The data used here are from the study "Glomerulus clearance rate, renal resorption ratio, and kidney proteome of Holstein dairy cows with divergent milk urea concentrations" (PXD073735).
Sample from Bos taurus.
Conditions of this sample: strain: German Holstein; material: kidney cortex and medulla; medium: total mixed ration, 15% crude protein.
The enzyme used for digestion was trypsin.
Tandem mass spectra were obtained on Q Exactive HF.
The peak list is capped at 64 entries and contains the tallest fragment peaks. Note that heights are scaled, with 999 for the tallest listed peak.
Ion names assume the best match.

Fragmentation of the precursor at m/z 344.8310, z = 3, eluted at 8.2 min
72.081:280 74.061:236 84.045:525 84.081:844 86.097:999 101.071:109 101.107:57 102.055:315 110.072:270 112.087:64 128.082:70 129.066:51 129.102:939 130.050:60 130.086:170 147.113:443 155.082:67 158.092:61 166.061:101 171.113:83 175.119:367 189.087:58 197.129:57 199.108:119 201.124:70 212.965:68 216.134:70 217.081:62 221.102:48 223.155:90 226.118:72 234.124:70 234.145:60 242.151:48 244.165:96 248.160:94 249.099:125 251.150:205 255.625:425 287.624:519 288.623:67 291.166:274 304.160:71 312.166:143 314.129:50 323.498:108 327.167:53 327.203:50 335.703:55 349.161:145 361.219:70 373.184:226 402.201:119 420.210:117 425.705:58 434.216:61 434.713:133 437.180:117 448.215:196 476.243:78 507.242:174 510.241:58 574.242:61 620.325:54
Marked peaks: 147.113 y1+ +K; 74.061 y1++; 234.145 y2+ +S; 291.166 y3+ +G; 420.210 y4+ +E; 507.242 y5+ +S; 620.325 y6+ +L; 129.102 y1-H2O+; 130.086 y1-NH3+; 216.134 y2-H2O+; 402.201 y4-H2O+; 434.216 y8-H2O++; 434.713 y8-NH3++; 349.161 b3-CH4SO+; 323.498 precursor-CH4SO+++; 84.045 imm(E-H2O); 84.081 imm(K-NH3); 86.097 imm(L/I); 101.071 imm(Q); 101.107 imm(K); 102.055 imm(E); 110.072 imm(H)
Peptide: M[Oxidation]QHLSEGSK - confident
Chemical formula: C41H69N13O16S; Precursor error: +0.6 ppm; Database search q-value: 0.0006; Organism: Bos taurus; Measured neutral mass: 1031.471 Da